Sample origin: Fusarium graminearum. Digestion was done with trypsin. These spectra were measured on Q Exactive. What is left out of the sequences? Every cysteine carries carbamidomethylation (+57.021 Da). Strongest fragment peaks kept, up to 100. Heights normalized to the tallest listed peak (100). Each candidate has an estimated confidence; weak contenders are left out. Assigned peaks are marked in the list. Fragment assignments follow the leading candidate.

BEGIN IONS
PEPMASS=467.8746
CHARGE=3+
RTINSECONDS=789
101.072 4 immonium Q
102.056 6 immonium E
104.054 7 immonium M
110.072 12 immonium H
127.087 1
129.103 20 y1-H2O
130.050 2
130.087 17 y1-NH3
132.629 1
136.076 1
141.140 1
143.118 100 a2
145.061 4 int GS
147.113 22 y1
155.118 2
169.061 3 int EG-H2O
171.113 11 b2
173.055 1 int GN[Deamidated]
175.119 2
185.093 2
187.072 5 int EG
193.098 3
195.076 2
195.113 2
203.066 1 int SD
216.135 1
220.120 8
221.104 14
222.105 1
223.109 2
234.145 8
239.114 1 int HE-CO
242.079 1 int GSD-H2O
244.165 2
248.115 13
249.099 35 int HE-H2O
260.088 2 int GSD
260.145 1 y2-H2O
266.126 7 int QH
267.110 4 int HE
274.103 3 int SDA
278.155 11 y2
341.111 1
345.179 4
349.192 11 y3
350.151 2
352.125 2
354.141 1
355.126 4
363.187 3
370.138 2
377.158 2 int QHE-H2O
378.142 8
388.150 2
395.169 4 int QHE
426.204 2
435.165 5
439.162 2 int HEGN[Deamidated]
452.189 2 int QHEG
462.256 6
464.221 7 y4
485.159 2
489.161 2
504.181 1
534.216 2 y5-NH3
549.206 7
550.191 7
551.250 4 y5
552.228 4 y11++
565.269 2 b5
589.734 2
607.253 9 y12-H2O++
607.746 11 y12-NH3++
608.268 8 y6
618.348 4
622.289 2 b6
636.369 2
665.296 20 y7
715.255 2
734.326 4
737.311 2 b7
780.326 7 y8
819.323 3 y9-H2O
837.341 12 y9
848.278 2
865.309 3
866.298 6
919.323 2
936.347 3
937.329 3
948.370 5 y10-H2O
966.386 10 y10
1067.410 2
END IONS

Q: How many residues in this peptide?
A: Number of residues: 14.

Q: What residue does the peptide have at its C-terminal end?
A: The residue is lysine (K).

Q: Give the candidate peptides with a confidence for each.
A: GIQHEGN[Deamidated]GGSDAMK
Reliability: 0.99

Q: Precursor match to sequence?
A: Since the calculated m/z is 467.8736, the error works out to +2.1 ppm.